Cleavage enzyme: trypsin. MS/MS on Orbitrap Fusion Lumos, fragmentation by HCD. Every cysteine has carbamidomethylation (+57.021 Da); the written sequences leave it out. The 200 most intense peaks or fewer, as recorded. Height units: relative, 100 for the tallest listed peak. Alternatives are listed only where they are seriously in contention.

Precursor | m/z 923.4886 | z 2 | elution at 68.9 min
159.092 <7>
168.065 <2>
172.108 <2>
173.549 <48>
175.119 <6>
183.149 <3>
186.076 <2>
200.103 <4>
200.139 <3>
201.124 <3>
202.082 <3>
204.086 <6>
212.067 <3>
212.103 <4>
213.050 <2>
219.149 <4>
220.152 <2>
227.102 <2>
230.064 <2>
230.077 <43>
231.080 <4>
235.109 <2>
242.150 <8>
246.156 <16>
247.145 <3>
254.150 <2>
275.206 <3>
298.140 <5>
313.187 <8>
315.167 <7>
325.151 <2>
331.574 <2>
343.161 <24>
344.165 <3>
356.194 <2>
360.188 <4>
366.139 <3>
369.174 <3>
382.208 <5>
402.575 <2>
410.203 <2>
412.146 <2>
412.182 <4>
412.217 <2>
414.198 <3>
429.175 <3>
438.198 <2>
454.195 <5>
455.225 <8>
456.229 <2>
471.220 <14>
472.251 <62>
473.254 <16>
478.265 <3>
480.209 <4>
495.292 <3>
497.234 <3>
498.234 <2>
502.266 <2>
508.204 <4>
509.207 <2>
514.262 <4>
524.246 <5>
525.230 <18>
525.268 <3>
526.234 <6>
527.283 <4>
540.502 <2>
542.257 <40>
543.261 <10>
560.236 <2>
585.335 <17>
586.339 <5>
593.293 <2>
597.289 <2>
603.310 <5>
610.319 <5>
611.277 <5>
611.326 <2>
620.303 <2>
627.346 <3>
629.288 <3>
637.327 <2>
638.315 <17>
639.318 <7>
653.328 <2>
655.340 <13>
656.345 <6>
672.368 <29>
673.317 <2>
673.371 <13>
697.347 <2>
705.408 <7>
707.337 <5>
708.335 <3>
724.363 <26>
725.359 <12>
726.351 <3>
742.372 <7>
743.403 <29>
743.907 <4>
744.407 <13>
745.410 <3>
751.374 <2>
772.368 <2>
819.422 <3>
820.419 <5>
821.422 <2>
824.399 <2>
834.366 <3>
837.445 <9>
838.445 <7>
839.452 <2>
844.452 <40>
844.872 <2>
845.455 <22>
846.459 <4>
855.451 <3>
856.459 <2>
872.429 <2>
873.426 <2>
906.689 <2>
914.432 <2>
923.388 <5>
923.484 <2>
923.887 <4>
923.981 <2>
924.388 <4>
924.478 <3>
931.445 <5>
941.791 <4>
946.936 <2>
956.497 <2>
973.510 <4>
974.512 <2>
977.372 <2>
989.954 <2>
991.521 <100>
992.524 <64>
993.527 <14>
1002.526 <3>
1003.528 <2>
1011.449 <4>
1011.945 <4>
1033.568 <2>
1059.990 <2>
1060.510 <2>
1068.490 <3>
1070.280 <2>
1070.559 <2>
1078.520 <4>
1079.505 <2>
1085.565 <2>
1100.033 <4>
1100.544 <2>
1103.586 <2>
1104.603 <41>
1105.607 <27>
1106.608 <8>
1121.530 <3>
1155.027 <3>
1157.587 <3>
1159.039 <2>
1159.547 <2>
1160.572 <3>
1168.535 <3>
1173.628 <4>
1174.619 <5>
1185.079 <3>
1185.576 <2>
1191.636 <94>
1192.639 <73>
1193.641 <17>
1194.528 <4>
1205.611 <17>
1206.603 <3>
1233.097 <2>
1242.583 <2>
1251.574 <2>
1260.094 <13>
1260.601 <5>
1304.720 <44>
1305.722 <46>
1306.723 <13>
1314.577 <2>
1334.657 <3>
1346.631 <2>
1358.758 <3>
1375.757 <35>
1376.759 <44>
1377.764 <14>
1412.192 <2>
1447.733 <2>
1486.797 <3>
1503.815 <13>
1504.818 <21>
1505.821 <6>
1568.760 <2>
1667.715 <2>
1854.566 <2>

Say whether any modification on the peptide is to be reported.
No, none to report.

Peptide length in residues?
17 amino acid residues.

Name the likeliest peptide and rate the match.
1. DNIQALSIFTASLPEAR (very high, 99%)

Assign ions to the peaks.
internal QA-CO at 172.108; y1 at 175.119; internal QA at 200.103; internal LS at 201.124; a2 at 202.082; b2-H2O at 212.067; b2-NH3 at 213.050; internal PE at 227.102; b2 at 230.077; b2 isotope at 231.080; internal IQ at 242.150; y2 at 246.156; internal PEA at 298.140; internal IQA at 313.187; a3 at 315.167; b3-H2O at 325.151; b3 at 343.161; b3 isotope at 344.165; internal NIQ at 356.194; b4-NH3 at 454.195; y4-NH3 at 455.225; y4-NH3 isotope at 456.229; b4 at 471.220; y4 at 472.251; y4 isotope at 473.254; a5 at 514.262; b5-H2O at 524.246; b5-NH3 at 525.230; b5-NH3 isotope at 526.234; b5 at 542.257; b5 isotope at 543.261; y5 at 585.335; y5 isotope at 586.339; a6 at 627.346; b6-H2O at 637.327; b6-NH3 at 638.315; b6-NH3 isotope at 639.318; b6 at 655.340; b6 isotope at 656.345; y6 at 672.368; y6 isotope at 673.371; b7-H2O at 724.363; b7 at 742.372; y7 at 743.403; y7 isotope at 744.407; y7 2nd isotope at 745.410; b8-H2O at 837.445; b8-H2O isotope at 838.445; b8-H2O 2nd isotope at 839.452; y8 at 844.452; y8 isotope at 845.455; y8 2nd isotope at 846.459; b8 at 855.451; b8 isotope at 856.459; precursor^2 at 923.484; precursor^2 isotope at 923.981; precursor^2 2nd isotope at 924.478; y9-H2O at 973.510; y9-H2O isotope at 974.512; y9 at 991.521; y9 isotope at 992.524; y9 2nd isotope at 993.527; b9 at 1002.526; b9 isotope at 1003.528; b10-H2O at 1085.565; y10 at 1104.603; y10 isotope at 1105.607; y10 2nd isotope at 1106.608; b11-NH3 at 1157.587; y11-H2O at 1173.628; b11 at 1174.619; y11 at 1191.636; y11 isotope at 1192.639; y11 2nd isotope at 1193.641; y12 at 1304.720; y12 isotope at 1305.722; y12 2nd isotope at 1306.723; y13 at 1375.757; y13 isotope at 1376.759; y13 2nd isotope at 1377.764; y14-NH3 at 1486.797; y14 at 1503.815; y14 isotope at 1504.818; y14 2nd isotope at 1505.821

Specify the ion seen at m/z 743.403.
m/z 743.403 is labelled y7, which refers to the last 7 residues (ASLPEAR), charge 1+.